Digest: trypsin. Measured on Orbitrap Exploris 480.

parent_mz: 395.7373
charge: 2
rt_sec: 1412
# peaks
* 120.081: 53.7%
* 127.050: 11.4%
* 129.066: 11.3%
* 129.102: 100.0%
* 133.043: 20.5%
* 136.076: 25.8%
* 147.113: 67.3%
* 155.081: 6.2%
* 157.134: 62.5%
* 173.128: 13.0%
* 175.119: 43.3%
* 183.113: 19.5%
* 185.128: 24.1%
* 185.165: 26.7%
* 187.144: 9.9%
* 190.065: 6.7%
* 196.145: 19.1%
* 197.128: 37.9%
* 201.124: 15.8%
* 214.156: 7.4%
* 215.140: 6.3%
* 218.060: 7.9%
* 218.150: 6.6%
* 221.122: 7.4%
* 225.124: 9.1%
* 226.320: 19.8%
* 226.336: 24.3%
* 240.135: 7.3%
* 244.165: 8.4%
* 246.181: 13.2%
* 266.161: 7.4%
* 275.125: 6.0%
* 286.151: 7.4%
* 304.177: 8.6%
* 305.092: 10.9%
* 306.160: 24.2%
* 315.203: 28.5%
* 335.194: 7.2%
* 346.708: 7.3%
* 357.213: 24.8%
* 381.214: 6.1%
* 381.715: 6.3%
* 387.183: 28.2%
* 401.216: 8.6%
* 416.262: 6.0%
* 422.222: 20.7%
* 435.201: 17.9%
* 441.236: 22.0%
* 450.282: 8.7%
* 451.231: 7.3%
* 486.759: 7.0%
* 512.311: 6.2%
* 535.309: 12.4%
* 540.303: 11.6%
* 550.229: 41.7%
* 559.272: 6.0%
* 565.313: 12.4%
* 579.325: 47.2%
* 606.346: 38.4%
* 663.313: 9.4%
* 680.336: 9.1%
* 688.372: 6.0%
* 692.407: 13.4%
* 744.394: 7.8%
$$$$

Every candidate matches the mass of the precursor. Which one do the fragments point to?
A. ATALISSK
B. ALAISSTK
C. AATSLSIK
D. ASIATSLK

Option B. A count of matched b and y ions gives 2 for A, 6 for B, 1 for C and 1 for D.

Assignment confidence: very high, 99%
Annotation:
129.102	y1-H2O
147.113	y1
157.134	a2
185.128	b2
335.194	y3
422.222	y4
535.309	y5
606.346	y6